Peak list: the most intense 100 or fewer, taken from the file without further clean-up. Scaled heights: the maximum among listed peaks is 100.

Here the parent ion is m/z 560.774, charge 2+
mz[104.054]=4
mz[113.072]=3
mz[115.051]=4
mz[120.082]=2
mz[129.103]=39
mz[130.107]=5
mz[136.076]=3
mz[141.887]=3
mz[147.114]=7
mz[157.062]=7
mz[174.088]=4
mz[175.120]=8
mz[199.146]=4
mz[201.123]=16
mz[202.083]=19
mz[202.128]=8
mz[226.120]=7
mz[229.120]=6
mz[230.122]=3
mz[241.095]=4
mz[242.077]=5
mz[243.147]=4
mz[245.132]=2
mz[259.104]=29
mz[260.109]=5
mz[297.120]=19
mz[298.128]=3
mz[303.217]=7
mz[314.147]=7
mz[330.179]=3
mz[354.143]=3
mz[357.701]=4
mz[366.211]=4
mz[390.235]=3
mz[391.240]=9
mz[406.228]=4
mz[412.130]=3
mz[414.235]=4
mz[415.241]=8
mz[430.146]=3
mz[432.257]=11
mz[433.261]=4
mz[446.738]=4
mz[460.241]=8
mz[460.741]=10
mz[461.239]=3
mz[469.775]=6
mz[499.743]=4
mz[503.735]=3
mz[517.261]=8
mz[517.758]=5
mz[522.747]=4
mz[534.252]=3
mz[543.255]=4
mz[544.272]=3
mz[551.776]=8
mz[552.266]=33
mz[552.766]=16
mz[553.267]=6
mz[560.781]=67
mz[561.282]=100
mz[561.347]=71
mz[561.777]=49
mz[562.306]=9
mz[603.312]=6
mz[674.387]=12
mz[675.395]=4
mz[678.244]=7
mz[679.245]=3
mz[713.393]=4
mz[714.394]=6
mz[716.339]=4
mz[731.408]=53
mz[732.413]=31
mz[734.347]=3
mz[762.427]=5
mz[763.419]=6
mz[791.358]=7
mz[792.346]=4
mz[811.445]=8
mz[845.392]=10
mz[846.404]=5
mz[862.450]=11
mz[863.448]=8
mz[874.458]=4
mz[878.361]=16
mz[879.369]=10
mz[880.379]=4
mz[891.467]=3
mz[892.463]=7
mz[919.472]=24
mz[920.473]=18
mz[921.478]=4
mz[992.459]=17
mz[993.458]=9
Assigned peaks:
y1 +K: 147.114
y2 +R: 303.217
y3 +E: 432.257
y5 +IE: 674.387
y6 +G: 731.408
y6++: 366.211
y7 +M: 862.450
y8 +G: 919.472
y8++: 460.241
y9++ +N: 517.261
b2 +SN: 202.083
b3 +G: 259.104
y1-H2O: 129.103
y4-NH3: 544.272
y6-H2O: 713.393
b3-H2O: 241.095
b3-NH3: 242.077
b5-NH3: 430.146
a2: 174.088
prec-H2O++: 551.776
prec-NH3++: 552.266
prec++: 560.781
imm(M): 104.054
y1-H2O M+1: 130.107
b3 M+1: 260.109
y3 M+1: 433.261
y9++ M+1: 517.758
prec-NH3++ M+1: 552.766
prec-NH3++ M+2: 553.267
y5 M+1: 675.395
y6 M+1: 732.413
y7 M+1: 863.448
y8 M+1: 920.473
y8 M+2: 921.478
Potential peptides:
  SNGMGIEERK (high, 90%)
Chemical formula: C44H77N15O17S
Monoisotopic mass: 1119.5343 Da
Bonds covered: 8 of 9
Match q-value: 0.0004

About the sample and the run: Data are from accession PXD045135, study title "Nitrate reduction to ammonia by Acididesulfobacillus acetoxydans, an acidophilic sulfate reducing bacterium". Taxonomy: Acididesulfobacillus acetoxydans. Recorded for this sample: strain: DSM 29876; material: cells; medium: anoxic basal medium with glycerol and yeast extract; time: mid-exponential phase; treatment: sulfate as electron acceptor (20 mM sulfate). The digest was prepared with trypsin. The instrument in this experiment was Orbitrap Exploris 480; ions were fragmented by HCD.